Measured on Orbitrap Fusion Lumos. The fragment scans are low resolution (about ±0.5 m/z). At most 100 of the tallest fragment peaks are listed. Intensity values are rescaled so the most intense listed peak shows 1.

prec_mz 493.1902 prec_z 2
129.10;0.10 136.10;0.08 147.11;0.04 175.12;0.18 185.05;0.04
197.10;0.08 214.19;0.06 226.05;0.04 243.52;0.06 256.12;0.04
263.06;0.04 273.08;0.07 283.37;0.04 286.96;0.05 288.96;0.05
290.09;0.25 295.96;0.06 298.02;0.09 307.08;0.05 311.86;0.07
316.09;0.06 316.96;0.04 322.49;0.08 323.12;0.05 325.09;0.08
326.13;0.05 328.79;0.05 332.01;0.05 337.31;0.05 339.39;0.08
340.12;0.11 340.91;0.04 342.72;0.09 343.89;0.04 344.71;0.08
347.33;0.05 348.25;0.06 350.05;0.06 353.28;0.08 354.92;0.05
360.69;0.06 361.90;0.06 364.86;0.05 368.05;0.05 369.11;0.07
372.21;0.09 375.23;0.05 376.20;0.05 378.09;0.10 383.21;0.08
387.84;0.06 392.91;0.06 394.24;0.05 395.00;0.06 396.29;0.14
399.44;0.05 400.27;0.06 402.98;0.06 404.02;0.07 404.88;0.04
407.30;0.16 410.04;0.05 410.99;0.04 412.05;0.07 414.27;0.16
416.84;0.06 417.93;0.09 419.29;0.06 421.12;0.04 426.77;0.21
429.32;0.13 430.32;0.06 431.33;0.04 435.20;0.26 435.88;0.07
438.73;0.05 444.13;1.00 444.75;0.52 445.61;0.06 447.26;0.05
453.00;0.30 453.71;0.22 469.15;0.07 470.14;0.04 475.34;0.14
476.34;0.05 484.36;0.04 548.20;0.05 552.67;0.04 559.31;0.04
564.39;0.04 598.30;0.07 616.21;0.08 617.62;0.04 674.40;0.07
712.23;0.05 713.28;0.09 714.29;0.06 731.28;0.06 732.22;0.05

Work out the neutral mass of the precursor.
Take the m/z, subtract 1.00728, multiply what remains by 2, and you get 984.366 Da.

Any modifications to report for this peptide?
Yes. To be listed: phosphorylation on S4.

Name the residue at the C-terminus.
R = arginine.

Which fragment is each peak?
[(175.12, "y1"), (197.10, "b2-NH3"), (214.19, "b2"), (290.09, "y2"), (340.12, "b4-H3PO4"), (419.29, "y3"), (421.12, "b4-NH3"), (444.13, "prec-H3PO4++"), (469.15, "b5-H3PO4"), (548.20, "y4"), (598.30, "b6-H3PO4"), (713.28, "b7-H3PO4")]

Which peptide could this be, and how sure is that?
GRGS[+79.9663]EEDR
Estimated confidence: 99%

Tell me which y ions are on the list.
y1, y2, y3 and y4.

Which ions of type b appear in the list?
b2.

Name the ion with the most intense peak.
The ion observed at m/z 444.13 is prec-H3PO4++. It represents the whole peptide after loss of phosphoric acid.

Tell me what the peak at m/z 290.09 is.
The peak at m/z 290.09 belongs to y2, i.e. the last 2 residues (DR), charge 1+.